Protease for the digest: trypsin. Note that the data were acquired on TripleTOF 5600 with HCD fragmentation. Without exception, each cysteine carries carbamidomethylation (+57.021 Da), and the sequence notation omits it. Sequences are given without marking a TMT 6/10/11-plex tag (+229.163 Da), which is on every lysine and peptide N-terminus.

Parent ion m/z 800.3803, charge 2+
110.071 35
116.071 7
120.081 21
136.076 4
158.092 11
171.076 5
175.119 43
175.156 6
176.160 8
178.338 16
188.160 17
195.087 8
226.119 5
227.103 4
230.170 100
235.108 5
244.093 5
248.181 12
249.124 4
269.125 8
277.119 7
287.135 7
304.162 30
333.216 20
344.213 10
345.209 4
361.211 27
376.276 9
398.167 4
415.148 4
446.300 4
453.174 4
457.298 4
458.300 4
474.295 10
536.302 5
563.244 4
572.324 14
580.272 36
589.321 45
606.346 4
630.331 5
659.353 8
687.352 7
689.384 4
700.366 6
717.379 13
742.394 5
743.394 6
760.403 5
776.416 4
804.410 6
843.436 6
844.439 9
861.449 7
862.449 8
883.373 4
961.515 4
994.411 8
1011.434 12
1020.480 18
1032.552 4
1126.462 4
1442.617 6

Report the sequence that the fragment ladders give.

The uncharged mass of the precursor at m/z 800.3803 (2+) is 1598.746 Da.

In the y series, reading runs from the C-terminus and begins at water plus a proton (19.018):
y1 175.119: +156.101 = R
y2 304.162: +129.043 = E
y4 580.272: +276.110 = a gap that may be E + F (this step gives no order)
y? 883.373: +303.101 = residues left unassigned
y? 1011.434: +128.061 = Q
y? 1126.462: +115.028 = D
The gap from the last y ion to the whole peptide (MH+) is 473.29, which corresponds to a gap that may be F + P, or L/I + M, after taking off the terminal +229.16 (this step gives no order)

b series read N-terminus first; origin at a proton (1.007):
b1 361.211: +360.204 = M with the terminal +229.16
b2 474.295: +113.084 = L/I
b3 589.321: +115.026 = D
b4 717.379: +128.058 = Q
b5 804.410: +87.031 = S
b7 1020.480: +216.070 = a gap that may be D + T, or E + S (this step gives no order)

What the steps support is MLDQS[gap 216.070][gap 276.110]ER; they leave the rest open. Read L as L or I.

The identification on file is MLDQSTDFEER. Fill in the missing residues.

216.070: TD, 216.075 by calculation
276.110: FE, 276.111 by calculation
Peptide mass: 1598.745 Da (calculated).

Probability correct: 99%
What each peak is:
ion	m/z
immonium F	120.081
y1-NH3	158.092
y1	175.119
cleaved tag	230.170
DQ internal	244.093
FE-CO internal	249.124
FE internal	277.119
y2-NH3	287.135
y2	304.162
a1	333.216
b1	361.211
a2	446.300
b2	474.295
y4-NH3	563.244
y4	580.272
b3	589.321
a4	689.384
b4	717.379
a5	776.416
b5	804.410
y7	883.373
y8-NH3	994.411
y8	1011.434
b7	1020.480
y9	1126.462